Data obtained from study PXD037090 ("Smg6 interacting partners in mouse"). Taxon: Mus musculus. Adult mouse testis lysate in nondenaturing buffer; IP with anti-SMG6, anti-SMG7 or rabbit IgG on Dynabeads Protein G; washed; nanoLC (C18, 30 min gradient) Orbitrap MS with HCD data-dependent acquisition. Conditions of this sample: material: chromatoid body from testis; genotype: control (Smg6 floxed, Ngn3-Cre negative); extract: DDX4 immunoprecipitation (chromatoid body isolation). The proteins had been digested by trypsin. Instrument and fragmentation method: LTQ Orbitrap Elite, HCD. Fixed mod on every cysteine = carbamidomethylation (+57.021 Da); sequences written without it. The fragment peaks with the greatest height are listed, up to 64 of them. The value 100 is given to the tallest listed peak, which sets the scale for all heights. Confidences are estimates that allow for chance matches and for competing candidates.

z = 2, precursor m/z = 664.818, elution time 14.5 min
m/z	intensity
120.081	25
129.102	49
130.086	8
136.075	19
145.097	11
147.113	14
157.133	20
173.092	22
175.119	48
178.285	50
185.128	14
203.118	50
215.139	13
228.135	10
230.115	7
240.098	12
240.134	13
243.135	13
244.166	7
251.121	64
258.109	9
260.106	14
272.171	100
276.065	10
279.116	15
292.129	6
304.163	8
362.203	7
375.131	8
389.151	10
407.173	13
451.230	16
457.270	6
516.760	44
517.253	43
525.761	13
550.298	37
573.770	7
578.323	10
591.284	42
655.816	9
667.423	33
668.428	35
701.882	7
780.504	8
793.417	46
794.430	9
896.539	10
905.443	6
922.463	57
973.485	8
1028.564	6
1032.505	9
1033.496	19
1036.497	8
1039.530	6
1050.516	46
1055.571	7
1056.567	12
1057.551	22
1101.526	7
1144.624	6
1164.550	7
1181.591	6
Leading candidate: FMQEKDVFER
Confidence in the match: 99%
Modified residues: none
Elemental formula: C59H89N15O18S
Theoretical neutral mass: 1327.6231 Da
Backbone bonds with an ion: 8 of 9
Precursor neutral mass: 1327.621 Da
Peak labels:
175.119	y1
304.163	y2
451.230	y3
550.298	y4
793.417	y6
922.463	y7
1050.516	y8
525.761	y8^2
591.284	y9^2
279.116	b2
407.173	b3
905.443	y7-NH3
1032.505	y8-H2O
1033.496	y8-NH3
516.760	y8-H2O^2
517.253	y8-NH3^2
251.121	a2
655.816	precursor-H2O^2
230.115	int QE-CO
240.098	int QE-H2O
258.109	int QE
260.106	int MQ
389.151	int MQE
120.081	immonium F